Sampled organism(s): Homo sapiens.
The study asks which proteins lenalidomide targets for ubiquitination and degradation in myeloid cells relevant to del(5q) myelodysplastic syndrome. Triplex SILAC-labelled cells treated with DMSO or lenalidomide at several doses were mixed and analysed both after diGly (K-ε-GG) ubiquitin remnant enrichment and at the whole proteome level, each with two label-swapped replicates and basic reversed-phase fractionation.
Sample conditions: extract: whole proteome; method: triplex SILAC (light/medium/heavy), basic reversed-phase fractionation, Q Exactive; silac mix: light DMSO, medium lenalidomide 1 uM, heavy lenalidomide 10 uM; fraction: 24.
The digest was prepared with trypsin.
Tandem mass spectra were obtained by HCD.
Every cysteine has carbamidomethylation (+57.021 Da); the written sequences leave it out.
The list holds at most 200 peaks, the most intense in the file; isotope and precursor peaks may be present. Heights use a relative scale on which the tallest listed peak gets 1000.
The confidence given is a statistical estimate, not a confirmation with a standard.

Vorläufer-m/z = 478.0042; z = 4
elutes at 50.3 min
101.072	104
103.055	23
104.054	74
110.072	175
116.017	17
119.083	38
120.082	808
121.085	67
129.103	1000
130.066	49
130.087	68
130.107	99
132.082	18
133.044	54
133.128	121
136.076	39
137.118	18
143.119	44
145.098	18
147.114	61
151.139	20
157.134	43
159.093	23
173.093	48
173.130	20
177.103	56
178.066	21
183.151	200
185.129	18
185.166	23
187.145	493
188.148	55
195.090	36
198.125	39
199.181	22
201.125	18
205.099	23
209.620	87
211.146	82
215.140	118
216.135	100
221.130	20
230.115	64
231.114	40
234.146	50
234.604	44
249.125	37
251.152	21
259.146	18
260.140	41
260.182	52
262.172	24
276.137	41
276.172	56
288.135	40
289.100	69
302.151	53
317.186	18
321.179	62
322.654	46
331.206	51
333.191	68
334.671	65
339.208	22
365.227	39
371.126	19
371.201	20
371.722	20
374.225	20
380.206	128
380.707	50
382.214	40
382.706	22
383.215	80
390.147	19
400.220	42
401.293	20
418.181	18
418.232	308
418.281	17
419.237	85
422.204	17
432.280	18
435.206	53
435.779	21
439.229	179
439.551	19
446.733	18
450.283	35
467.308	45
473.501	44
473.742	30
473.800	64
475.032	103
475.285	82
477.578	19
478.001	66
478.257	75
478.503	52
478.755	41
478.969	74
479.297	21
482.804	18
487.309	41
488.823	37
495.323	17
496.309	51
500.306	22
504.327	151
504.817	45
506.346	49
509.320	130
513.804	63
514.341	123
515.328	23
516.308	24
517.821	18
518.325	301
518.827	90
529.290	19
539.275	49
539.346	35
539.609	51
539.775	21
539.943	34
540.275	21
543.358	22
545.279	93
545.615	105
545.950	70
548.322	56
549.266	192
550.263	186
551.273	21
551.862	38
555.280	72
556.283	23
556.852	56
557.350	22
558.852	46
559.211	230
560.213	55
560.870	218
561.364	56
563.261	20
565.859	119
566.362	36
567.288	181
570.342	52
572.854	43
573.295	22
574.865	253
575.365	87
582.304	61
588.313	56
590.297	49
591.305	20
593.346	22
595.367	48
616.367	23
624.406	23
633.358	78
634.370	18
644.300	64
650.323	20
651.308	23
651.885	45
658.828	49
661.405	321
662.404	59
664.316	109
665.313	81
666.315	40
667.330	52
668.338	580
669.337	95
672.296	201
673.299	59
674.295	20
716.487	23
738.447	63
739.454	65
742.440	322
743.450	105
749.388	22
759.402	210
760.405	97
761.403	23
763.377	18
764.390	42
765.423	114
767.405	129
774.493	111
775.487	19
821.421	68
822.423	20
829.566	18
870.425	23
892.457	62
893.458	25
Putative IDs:
#1 FKGFLHTWAGMSKPSSK (confidence 99%)
Modified residues: none
Monoisotopic mass: 1907.9716 Da
Precursor mass error: +8.4 ppm
Source protein: WD repeat-containing protein 76 (WDR76, Q9H967)
Protein positions: 266-282
Organism: Homo sapiens
Order taken from the database: F1-K2, F4-L5, T7-W8, S12-K13
Peak labels: 104.054: imm M, 110.072: imm H, 120.082: imm F, 121.085: imm F 13C, 129.103: y1-H2O, 130.087: y1-NH3, 130.107: y1-H2O 13C, 147.114: y1, 159.093: imm W, 209.620: y4++, 216.135: y2-H2O, 234.146: y2, 259.146: b2-NH3, 276.172: b2, 317.186: y6++, 321.179: y3, 333.191: b3, 382.706: y7++, 400.220: y4-H2O, 418.232: y4, 419.237: y4 13C, 439.551: y12+++, 446.733: y9++, 473.501: parent-H2O++++, 473.742: parent-NH3++++, 478.001: parent++++, 545.279: y15+++, 545.615: y15+++ 13C, 545.950: y15+++ 13C2, 573.295: b10++, 590.297: y11++, 593.346: b5, 633.358: y6, 658.828: y12++, 821.421: y8, 822.423: y8 13C, 892.457: y9, 893.458: y9 13C